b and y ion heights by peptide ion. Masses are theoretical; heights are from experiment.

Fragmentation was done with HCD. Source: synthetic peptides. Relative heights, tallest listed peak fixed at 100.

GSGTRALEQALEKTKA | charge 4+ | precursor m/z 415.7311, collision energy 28
145.061 19 b2
218.150 10 y2
288.671 3 y5^2
319.198 8 y3
345.213 11 y6^2
380.732 12 y7^2
386.701 5 b8^2
444.761 3 y8^2
447.293 12 y4
450.730 9 b9^2
453.265 3 y12^3
486.947 20 y13^3
505.954 100 y14^3
509.282 5 y9^2
524.290 47 b15^3
534.965 4 y15^3
576.335 27 y5
689.419 21 y6
760.456 16 y7
772.395 6 b8
888.515 3 y8
900.453 9 b9

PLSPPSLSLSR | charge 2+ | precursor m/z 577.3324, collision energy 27
211.144 40 b2
298.176 42 b3
380.222 6 y7^2
395.229 2 b4
428.748 100 y8^2
462.267 3 y4
472.264 21 y9^2
575.351 3 y5
662.383 5 y6
759.436 30 y7
856.489 68 y8
943.521 89 y9
1056.605 10 y10

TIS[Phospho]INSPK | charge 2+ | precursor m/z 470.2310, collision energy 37
147.113 33 y1
215.139 17 b2
244.166 100 y2
331.198 46 y3
445.241 34 y4
558.325 17 y5
725.323 22 y6

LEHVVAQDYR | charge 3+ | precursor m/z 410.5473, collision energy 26
175.119 22 y1
227.108 2 y3^2
240.134 10 b4^2
243.134 1 b2
289.668 8 b5^2
291.138 5 y4^2
325.187 6 b6^2
326.656 5 y5^2
338.182 100 y2
380.193 50 b3
453.209 68 y3
479.261 50 b4
494.254 5 y8^2
558.775 5 y9^2
578.330 34 b5
581.268 36 y4
649.367 22 b6
652.305 25 y5
751.373 5 y6
850.442 2 y7

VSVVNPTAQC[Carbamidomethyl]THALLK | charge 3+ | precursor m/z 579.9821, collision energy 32
147.113 11 y1
187.108 33 b2
260.197 10 y2
286.176 18 b3
373.281 5 y3
385.245 3 b4
444.318 6 y4
485.761 1 y8^2
499.287 2 b5
521.279 8 y9^2
571.803 11 y10^2
581.377 5 y5
620.329 100 y11^2
677.351 35 y12^2
682.425 5 y6
683.333 3 b13^2
726.885 9 y13^2
776.419 4 y14^2
819.935 7 y15^2
842.455 13 y7
970.514 12 y8
1041.551 18 y9
1142.599 8 y10
1239.651 19 y11
1353.694 3 y12

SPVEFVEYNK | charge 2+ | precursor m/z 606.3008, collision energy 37
147.113 24 y1
185.092 100 b2
261.156 65 y2
284.160 35 b3
413.203 27 b4
424.219 66 y3
514.258 1 y8^2
553.262 40 y4
560.271 9 b5
562.785 4 y9^2
652.330 24 y5
659.340 3 b6
788.383 2 b7
799.398 29 y6
928.441 33 y7
1027.510 18 y8

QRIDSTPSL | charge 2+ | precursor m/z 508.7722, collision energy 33
132.102 14 y1
219.134 16 y2
285.167 5 b2
316.187 67 y3
351.182 1 b6^2
398.251 3 b3
417.234 1 y4
513.278 23 b4
600.310 19 b5
701.358 100 b6
885.442 17 b8